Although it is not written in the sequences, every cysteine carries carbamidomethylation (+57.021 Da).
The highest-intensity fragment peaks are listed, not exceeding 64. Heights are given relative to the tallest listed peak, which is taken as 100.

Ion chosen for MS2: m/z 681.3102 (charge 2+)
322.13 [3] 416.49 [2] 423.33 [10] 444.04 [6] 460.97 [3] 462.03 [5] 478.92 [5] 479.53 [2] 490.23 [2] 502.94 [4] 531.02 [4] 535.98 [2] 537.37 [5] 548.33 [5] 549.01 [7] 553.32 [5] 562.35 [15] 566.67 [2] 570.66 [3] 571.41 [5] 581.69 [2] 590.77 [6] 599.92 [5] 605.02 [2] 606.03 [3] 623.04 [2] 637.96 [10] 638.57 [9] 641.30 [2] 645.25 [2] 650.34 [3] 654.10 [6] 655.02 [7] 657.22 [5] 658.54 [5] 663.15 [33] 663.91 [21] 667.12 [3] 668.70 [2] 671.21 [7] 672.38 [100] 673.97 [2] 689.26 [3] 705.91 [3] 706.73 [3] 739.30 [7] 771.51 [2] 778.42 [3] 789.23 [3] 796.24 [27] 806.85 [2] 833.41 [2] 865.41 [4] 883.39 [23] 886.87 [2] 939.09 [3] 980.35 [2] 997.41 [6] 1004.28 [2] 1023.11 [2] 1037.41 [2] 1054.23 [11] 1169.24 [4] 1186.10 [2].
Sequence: YGSGNSGTTNTFR - 99%
Mods: none
Elemental formula: C56H84N18O22
Calculated mass: 1360.6008 Da
Intensity explained: 53%
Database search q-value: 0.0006
Assignments: 672.38 -> prec-H2O++ | 796.24 -> y7 | 883.39 -> y8 | 562.35 -> y11-H2O++ | 1054.23 -> y10 | 637.96 -> y5 | 423.33 -> y3 | 739.30 -> y6 | 997.41 -> y9 | 462.03 -> b5-NH3 | 537.37 -> y4 | 865.41 -> y8-H2O | 322.13 -> y2 | 778.42 -> y7-H2O | 460.97 -> b5-H2O | 980.35 -> y9-NH3 | 623.04 -> b7

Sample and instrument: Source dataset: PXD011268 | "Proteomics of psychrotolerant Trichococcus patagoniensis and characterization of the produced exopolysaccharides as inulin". This one is from Trichococcus patagoniensis. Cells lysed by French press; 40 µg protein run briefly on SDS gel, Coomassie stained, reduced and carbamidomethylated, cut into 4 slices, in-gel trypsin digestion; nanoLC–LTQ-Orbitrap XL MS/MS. Conditions of this sample: strain: DSM 18806T; material: cells; treatment: growth at 30 °C; extract: French press lysate, in-gel tryptic digest; fraction: gel slice d. Proteolysis: trypsin. The peptide ions were fragmented by CID. Low-resolution MS/MS; allow 0.5 m/z on fragment masses.